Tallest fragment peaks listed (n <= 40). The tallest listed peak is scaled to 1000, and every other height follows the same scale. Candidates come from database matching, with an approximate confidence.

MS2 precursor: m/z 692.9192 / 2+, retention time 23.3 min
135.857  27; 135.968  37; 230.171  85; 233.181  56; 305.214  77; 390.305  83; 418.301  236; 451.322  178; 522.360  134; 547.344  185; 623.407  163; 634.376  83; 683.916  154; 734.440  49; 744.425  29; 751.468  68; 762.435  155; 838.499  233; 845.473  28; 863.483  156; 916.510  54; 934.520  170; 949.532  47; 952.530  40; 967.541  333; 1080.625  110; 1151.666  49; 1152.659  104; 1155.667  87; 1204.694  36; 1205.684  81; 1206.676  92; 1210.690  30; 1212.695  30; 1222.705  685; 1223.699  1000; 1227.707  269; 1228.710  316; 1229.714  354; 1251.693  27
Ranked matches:
1) [+304.2071]-IESQTAK[+304.2071], 0.99
Formula: C48[13C]14H107N11[15N]4O19 | Calculated mass: 1383.8219 Da | Precursor mass error: +1.4 ppm | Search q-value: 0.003 | Organism: Mus musculus | Observed mass: 1383.824 Da
Interpreted peaks:
* 967.541 = y6
* 418.301 = b1
* 838.499 = y5
* 547.344 = b2
* 451.322 = y1
* 934.520 = b6
* 623.407 = y3
* 863.483 = b5
* 762.435 = b4
* 683.916 = parent-H2O++
* 522.360 = y2
* 390.305 = a1
* 634.376 = b3
* 305.214 = intact tag
* 751.468 = y4
* 916.510 = b6-H2O
* 734.440 = y4-NH3
* 949.532 = y6-H2O
* 744.425 = b4-H2O
* 845.473 = b5-H2O

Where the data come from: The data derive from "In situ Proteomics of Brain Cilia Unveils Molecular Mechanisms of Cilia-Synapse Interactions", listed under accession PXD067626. Species of origin: Mus musculus. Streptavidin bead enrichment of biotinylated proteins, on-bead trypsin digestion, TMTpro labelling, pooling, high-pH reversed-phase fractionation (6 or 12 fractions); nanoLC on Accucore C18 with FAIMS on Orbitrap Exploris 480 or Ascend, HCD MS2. Conditions of this sample: extract: streptavidin-enriched biotinylated proteins; fraction: fraction 5. Digestion of the proteins employed trypsin. Which fragmentation method? HCD.